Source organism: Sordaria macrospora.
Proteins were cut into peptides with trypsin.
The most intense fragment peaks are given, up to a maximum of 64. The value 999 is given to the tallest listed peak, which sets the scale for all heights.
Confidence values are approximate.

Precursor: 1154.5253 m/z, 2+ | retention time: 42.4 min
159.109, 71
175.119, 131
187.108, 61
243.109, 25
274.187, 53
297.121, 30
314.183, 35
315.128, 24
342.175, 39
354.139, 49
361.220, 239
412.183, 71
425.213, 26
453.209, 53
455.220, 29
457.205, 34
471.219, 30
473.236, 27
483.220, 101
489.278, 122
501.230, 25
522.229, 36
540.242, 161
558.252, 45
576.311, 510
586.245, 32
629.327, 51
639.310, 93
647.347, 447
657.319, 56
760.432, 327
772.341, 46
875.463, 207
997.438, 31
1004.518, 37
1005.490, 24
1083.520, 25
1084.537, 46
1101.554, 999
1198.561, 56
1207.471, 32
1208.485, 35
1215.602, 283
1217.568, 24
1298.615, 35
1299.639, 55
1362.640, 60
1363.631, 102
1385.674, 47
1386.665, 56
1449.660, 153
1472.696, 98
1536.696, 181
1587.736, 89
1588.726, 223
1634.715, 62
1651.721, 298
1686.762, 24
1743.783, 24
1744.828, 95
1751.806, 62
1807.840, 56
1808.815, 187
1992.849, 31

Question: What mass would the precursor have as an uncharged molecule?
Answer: By the relation M = (m/z − 1.00728) × 2, M is 2307.036 Da.

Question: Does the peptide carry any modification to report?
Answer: Yes, it has oxidation on M12.

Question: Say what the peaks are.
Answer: 175.119 -> y1, 274.187 -> y2, 361.220 -> y3, 489.278 -> y4, 576.311 -> y5, 647.347 -> y6, 760.432 -> y7, 875.463 -> y8, 1101.554 -> y10, 1215.602 -> y11, 1362.640 -> y12, 1449.660 -> y13, 1536.696 -> y14, 1651.721 -> y15, 187.108 -> b2, 501.230 -> b6, 558.252 -> b7, 657.319 -> b8, 772.341 -> b9, 1084.537 -> y10-NH3, 1198.561 -> y11-NH3, 1385.674 -> y13-CH4SO, 1472.696 -> y14-CH4SO, 1634.715 -> y15-NH3, 412.183 -> b5-H2O, 483.220 -> b6-H2O, 540.242 -> b7-H2O, 639.310 -> b8-H2O, 473.236 -> a6, 629.327 -> a8, 243.109 -> int(GGAG), 315.128 -> int(EGGA)

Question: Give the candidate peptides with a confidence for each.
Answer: SVEGGAGVDSSM[Oxidation]NPEDLASQSVR (confidence 99%)

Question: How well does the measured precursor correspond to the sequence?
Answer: The calculated m/z equals 1154.5215; accordingly, the error equals +3.3 ppm.

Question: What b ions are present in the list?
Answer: b2, b6, b7, b8 and b9.

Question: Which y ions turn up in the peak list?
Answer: y1, y2, y3, y4, y5, y6, y7, y8, y10, y11, y12, y13, y14 and y15.